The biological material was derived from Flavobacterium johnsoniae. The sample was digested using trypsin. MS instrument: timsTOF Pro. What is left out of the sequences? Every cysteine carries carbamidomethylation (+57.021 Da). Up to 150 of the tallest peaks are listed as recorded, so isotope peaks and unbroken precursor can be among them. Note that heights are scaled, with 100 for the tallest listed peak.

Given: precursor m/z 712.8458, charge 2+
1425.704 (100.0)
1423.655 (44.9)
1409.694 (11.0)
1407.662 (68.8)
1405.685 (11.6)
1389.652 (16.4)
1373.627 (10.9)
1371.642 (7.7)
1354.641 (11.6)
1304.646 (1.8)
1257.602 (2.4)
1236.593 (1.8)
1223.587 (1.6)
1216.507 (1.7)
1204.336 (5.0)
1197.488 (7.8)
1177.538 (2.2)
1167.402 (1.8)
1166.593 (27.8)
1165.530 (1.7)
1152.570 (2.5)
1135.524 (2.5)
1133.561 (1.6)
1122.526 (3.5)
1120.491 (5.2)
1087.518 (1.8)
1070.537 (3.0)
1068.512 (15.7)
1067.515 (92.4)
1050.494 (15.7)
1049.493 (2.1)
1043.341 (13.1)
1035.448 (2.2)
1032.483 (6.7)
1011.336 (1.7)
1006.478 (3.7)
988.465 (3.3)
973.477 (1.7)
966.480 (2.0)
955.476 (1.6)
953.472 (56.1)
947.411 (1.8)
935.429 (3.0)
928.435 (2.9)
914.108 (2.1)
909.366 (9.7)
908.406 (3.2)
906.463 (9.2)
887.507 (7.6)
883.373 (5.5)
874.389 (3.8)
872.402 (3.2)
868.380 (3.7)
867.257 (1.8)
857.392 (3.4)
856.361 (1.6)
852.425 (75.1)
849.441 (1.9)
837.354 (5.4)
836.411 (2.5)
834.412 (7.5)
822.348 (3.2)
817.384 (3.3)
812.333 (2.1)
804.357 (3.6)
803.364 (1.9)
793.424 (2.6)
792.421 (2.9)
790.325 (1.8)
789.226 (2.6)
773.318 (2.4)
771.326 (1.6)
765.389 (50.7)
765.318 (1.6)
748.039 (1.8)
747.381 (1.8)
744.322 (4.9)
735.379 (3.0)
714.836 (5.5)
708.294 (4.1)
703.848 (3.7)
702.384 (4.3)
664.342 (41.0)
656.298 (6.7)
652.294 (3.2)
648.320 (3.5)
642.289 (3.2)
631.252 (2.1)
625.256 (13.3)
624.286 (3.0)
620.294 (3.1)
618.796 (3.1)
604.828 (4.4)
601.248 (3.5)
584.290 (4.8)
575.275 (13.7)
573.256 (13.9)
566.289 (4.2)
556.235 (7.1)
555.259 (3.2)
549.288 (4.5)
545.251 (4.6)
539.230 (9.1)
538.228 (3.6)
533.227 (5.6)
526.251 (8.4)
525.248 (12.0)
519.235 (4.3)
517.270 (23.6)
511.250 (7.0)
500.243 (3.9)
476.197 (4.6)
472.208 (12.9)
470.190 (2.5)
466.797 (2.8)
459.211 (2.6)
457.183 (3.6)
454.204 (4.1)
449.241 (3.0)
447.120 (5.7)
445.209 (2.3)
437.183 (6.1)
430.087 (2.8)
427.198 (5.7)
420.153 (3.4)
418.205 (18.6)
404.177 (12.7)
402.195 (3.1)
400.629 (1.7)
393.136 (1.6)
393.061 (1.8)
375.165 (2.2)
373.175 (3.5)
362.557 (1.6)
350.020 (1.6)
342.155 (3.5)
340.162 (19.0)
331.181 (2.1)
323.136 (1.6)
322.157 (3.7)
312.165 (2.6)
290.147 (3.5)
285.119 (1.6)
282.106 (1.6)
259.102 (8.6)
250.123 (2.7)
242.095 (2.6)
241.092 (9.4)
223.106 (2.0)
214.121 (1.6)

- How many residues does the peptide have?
  The peptide has 13 residues.

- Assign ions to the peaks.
  290.147  y2
418.205  y3
517.270  y4
664.342  y5
765.389  y6
852.425  y7
953.472  y8
1067.515  y9
1166.593  y10
259.102  b3
472.208  b5
573.256  b6
908.406  b9
1135.524  b11
500.243  y4-NH3
747.381  y6-H2O
834.412  y7-H2O
1049.493  y9-H2O
1050.494  y9-NH3
525.248  y9-H2O(2+)
575.275  y10-NH3(2+)
1236.593  y11-NH3
618.796  y11-NH3(2+)
241.092  b3-H2O
340.162  b4-H2O
454.204  b5-H2O
555.259  b6-H2O
556.235  b6-NH3
642.289  b7-H2O
744.322  b8-NH3
703.848  prec-H2O(2+)
214.121  int. VN
404.177  int. NTST
242.095  b3-H2O M+1
1068.512  y9 M+1

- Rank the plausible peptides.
  NGSVNTSTFVQDR
Reliability: high
Probable second peptide in the scan: APSTYGGGLSVSSSR [z=2] - y8 792.421, y9 849.441, y10 906.463, y13 1257.602